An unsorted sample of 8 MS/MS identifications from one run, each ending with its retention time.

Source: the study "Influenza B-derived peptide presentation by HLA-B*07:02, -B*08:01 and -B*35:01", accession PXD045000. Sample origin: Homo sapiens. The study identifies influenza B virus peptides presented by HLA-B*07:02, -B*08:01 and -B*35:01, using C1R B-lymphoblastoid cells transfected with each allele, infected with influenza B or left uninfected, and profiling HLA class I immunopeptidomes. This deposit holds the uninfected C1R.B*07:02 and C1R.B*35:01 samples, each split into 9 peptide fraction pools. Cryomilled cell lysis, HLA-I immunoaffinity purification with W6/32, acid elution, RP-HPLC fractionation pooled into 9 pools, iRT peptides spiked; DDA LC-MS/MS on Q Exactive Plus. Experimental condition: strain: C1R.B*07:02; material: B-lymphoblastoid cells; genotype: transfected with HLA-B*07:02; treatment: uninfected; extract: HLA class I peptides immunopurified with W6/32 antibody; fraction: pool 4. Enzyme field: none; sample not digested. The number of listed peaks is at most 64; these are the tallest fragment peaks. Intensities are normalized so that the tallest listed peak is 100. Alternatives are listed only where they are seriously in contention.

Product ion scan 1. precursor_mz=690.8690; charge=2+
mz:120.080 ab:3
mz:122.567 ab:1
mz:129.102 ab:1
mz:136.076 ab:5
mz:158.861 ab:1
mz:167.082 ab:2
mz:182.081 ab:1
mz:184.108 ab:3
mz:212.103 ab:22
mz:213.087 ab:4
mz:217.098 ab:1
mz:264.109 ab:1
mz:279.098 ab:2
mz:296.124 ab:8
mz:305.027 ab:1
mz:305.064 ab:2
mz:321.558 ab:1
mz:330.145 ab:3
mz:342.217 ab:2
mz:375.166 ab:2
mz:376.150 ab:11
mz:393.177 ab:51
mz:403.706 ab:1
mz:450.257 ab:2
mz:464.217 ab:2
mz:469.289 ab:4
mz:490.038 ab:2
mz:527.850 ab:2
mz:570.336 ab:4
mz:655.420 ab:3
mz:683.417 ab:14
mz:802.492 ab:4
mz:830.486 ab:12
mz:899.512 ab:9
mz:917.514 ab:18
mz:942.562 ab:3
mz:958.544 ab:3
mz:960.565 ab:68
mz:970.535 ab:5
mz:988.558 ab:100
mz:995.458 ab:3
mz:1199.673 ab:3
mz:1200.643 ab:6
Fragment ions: 182.08 y1; 296.12 y2; 393.18 y3; 464.22 y4; 469.29 b4; 570.34 b5; 683.42 b6; 342.22 b6^2+; 830.49 b7; 917.51 b8; 988.56 b9; 1199.67 b11; 279.10 y2-17; 375.17 y3-18; 376.15 y3-17; 899.51 b8-18; 450.26 b8-18^2+; 970.54 b9-18; 802.49 a7; 960.57 a9; 184.11 internal-PN-28; 212.10 internal-PN; 120.08 immonium F; 136.08 immonium Y
Plausible peptides:
1. RNVVTIFSAPNY | 99%
Elution time: 53.0 minutes

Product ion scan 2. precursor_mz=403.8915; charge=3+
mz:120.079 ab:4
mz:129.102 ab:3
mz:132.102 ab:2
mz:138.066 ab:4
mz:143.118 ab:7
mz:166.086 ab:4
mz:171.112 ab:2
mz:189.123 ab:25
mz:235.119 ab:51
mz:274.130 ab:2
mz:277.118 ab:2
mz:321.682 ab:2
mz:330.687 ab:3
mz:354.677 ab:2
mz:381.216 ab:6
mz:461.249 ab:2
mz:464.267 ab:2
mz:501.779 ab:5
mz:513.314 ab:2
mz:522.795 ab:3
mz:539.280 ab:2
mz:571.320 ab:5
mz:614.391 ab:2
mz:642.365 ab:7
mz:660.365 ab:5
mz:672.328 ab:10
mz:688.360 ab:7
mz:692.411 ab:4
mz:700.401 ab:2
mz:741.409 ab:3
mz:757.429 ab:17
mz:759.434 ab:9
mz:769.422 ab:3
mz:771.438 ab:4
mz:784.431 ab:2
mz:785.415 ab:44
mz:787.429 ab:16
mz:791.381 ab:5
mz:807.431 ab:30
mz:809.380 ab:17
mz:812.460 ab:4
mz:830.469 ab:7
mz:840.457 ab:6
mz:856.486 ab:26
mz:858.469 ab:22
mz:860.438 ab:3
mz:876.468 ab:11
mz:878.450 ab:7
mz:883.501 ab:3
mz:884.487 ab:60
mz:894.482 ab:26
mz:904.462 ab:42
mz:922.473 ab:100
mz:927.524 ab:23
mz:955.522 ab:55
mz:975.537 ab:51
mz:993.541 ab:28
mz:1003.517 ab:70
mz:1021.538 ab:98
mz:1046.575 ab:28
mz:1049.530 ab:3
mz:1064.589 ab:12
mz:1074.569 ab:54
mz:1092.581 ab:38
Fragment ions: 189.12 y2; 975.54 y9; 235.12 b2; 354.68 b6^2+; 809.38 b7; 922.47 b8; 1021.54 b9; 1092.58 b10; 171.11 y2-18; 791.38 b7-18; 904.46 b8-18; 1003.52 b9-18; 1074.57 b10-18; 894.48 a8; 993.54 a9; 1064.59 a10; 672.33 internal-PSETRT
Plausible peptides:
1. HPSETRTLVAV | 98%
Elution time: 28.3 minutes

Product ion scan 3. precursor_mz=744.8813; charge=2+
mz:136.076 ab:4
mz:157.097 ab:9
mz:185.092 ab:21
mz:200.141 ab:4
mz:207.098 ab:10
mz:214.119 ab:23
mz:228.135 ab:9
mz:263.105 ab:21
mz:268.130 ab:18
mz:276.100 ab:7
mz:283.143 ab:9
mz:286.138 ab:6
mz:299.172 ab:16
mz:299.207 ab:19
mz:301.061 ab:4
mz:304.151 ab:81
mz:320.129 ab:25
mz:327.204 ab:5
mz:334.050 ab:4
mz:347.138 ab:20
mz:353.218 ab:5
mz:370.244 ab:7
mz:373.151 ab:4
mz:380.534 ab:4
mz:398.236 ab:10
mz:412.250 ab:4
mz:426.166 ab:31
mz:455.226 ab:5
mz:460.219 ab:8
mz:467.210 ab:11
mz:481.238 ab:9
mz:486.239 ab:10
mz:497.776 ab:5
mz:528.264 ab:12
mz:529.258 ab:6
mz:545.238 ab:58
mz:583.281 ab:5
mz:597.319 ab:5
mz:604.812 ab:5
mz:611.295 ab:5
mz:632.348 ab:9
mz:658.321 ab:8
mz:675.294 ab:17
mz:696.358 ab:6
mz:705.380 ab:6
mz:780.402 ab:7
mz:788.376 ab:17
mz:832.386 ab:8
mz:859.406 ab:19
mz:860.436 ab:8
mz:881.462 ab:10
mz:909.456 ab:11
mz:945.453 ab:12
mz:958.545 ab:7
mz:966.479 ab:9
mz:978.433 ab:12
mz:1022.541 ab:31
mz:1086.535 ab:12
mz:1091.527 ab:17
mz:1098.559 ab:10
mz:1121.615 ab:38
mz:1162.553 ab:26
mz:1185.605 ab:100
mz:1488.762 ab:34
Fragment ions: 207.10 y2; 304.15 y3; 467.21 y4; 978.43 y9; 1091.53 y10; 1162.55 y11; 157.10 b2; 214.12 b3; 327.20 b4; 398.24 b5; 909.46 b10; 455.23 b10^2+; 1022.54 b11; 1185.61 b12; 286.14 y3-18; 1098.56 y11-64; 958.55 b11-64; 1121.62 b12-64; 299.21 a4; 370.24 a5; 881.46 a10; 228.14 internal-GGL; 299.17 internal-GGLA; 136.08 immonium Y
Plausible peptides:
1. VGGLALM[+15.9949]GGHLYPST | 99%
Elution time: 48.8 minutes

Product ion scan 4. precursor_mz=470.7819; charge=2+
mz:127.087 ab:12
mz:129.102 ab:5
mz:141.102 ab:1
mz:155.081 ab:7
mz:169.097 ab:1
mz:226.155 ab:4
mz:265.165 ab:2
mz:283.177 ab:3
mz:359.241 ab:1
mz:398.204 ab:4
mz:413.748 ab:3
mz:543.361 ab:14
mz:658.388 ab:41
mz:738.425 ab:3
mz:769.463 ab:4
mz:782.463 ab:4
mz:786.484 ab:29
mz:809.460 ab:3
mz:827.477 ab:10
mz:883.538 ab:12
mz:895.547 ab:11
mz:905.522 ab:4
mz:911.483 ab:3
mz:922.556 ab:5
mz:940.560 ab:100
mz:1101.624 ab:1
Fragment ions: 359.24 y3; 543.36 y5; 658.39 y6; 786.48 y7; 883.54 y8; 155.08 b2; 283.18 b3; 398.20 b4; 738.43 b7; 809.46 b8; 769.46 y7-17; 265.17 b3-18; 127.09 a2; 940.56 p; 226.16 internal-PK
Plausible peptides:
1. GPKDAIRAL | 99%
Elution time: 29.1 minutes

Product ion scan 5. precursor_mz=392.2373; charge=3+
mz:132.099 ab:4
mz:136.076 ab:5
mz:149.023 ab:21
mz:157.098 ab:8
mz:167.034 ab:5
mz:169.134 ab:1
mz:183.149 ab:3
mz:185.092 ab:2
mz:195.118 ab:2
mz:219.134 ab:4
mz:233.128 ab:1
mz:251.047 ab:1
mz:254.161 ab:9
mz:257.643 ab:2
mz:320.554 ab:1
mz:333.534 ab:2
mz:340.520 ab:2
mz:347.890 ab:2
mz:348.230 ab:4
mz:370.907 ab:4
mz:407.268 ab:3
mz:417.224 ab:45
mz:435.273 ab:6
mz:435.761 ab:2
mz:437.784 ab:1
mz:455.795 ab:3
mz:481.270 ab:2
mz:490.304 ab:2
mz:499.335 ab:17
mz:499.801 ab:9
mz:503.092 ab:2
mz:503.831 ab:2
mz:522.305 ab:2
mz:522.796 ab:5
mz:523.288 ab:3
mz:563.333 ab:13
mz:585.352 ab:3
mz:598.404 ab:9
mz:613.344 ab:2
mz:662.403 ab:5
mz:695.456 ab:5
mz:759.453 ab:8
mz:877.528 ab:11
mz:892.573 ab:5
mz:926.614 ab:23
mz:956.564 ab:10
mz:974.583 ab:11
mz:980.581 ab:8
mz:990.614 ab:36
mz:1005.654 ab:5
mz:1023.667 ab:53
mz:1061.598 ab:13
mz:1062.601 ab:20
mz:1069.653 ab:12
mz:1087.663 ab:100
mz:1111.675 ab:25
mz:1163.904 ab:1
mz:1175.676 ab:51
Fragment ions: 132.10 y1; 219.13 y2; 877.53 y7; 990.61 y8; 1087.66 y9; 185.09 b2; 956.56 b8; 522.31 b9^2+; 926.61 y8-64; 1023.67 y9-64; 1069.65 y9-18; 892.57 b8-64; 157.10 a2; 370.91 p-64^3+
Plausible peptides:
1. SPIM[+15.9949]RKKVSL | 90%
Looks chimeric with: RPYPVM[+15.9949]RKI/3 at m/z 392.56, with 254.16 b2; 417.22 b3; 563.33 y4; 613.34 b5; 662.40 y5; 759.45 y6
Elution time: 21.7 minutes

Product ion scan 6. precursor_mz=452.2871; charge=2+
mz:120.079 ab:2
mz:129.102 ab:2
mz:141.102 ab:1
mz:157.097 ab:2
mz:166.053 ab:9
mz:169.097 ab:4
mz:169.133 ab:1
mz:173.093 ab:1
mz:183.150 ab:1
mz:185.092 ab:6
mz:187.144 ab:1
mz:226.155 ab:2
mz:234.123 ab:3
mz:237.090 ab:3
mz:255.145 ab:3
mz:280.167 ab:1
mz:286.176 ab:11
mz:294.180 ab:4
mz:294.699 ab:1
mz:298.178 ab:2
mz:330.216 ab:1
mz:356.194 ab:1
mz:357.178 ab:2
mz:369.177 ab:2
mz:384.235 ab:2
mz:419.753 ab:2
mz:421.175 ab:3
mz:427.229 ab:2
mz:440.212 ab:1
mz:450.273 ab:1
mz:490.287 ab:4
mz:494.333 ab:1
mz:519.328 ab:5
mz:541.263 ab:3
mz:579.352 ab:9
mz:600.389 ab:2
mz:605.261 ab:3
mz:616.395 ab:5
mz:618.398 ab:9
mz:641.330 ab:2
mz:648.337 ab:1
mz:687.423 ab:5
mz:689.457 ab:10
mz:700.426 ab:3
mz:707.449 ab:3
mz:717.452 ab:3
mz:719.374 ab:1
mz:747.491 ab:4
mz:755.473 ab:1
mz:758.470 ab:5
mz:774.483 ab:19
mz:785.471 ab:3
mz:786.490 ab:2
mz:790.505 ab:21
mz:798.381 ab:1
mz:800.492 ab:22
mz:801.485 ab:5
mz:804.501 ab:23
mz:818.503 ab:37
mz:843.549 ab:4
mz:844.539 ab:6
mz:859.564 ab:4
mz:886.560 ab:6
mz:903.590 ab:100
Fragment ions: 286.18 y3; 579.35 y6; 707.45 y7; 804.50 y8; 519.33 b5; 618.40 b6; 786.49 b8; 600.39 b6-18; 169.13 a2
Plausible peptides:
1. VPKPPVPAV | 99%
Elution time: 37.5 minutes

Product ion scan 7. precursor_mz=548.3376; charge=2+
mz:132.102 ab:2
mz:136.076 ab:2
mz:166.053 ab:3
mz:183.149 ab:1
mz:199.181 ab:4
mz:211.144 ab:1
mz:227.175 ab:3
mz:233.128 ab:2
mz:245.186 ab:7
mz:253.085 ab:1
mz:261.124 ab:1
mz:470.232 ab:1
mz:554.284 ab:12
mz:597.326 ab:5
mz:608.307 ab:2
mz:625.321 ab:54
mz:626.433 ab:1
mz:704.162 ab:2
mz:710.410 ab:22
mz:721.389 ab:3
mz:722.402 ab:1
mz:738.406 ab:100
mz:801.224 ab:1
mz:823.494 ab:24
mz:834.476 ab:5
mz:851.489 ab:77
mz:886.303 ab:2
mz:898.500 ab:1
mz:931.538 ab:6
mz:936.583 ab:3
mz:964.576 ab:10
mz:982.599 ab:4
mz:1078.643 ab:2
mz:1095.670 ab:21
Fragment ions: 132.10 y1; 245.19 y2; 554.28 b4; 625.32 b5; 738.41 b6; 851.49 b7; 964.58 b8; 227.18 y2-18; 597.33 a5; 710.41 a6; 823.49 a7; 936.58 a8; 1095.67 p; 233.13 internal-PY-28; 261.12 internal-PY; 136.08 immonium Y
Plausible peptides:
1. RPYHALLLL | 99%
Elution time: 45.1 minutes

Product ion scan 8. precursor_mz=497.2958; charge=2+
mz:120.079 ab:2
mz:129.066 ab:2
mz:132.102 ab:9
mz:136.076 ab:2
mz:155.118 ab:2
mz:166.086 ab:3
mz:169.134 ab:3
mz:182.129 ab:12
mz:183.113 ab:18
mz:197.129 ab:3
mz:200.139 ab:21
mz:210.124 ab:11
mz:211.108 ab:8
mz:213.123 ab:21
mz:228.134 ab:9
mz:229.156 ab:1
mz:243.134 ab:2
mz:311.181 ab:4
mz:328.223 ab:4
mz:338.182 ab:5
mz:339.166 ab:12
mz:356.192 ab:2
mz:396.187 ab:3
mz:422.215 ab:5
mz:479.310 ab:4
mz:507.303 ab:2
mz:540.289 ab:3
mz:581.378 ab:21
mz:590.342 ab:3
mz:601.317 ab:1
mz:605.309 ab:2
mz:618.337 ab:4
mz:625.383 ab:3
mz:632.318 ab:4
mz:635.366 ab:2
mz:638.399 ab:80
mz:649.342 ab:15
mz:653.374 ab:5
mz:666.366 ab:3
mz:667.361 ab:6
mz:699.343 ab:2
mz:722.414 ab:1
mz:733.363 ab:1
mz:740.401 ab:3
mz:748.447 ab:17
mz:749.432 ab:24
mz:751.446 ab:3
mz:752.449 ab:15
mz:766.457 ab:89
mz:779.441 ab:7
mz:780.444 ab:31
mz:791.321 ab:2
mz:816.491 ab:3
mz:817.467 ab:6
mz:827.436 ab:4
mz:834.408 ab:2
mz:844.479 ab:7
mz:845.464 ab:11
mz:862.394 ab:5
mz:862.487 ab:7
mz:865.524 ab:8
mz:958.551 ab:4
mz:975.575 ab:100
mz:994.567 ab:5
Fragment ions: 132.10 y1; 328.22 y3; 581.38 y5; 638.40 y6; 766.46 y7; 865.52 y8; 228.13 b2; 356.19 b3; 666.37 b6; 862.49 b8; 749.43 y7-17; 210.12 b2-18; 211.11 b2-17; 338.18 b3-18; 339.17 b3-17; 396.19 b4-17; 649.34 b6-17; 844.48 b8-18; 845.46 b8-17; 200.14 a2; 169.13 internal-PV-28; 197.13 internal-PV; 311.18 internal-GPR
Plausible peptides:
1. QVQGPRPVL | 99%
Elution time: 32.2 minutes